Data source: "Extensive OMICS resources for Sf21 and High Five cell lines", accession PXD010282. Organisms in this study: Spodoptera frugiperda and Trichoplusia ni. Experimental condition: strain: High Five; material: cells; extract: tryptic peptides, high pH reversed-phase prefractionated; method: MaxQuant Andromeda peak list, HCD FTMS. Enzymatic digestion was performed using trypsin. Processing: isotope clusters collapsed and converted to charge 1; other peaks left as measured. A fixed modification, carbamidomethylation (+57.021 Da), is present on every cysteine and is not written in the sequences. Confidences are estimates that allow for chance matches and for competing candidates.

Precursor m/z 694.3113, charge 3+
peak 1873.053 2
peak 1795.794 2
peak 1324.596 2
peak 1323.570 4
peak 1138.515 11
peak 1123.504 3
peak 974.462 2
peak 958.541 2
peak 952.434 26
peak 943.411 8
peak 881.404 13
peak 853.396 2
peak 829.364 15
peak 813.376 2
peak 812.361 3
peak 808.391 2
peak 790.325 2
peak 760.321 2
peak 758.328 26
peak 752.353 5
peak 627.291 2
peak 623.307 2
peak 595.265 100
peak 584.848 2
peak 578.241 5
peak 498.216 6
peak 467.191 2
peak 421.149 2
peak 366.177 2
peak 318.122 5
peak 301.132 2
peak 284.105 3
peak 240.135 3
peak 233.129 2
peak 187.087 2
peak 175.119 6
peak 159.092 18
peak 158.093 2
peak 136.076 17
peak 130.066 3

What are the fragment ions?
136.076 → immonium Y
158.093 → y_1-NH3
159.092 → immonium W
175.119 → y_1
240.135 → b_3-H2O
301.132 → WN internal
318.122 → y_2-NH3
366.177 → EVH internal
467.191 → HEEA internal
498.216 → y_3
578.241 → y_4-NH3
595.265 → y_4
623.307 → b_6
752.353 → b_7
758.328 → y_5
829.364 → y_6
881.404 → b_8
943.411 → y_7
952.434 → b_9
1138.515 → b_10

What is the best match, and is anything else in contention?
GSLEVHEEAWNAYPYCR, confident

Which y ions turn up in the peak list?
y1, y3, y4, y5, y6 and y7.

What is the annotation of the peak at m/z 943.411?
You are looking at y_7 at m/z 943.411, which corresponds to the last 7 residues (NAYPYCR), charge 1+.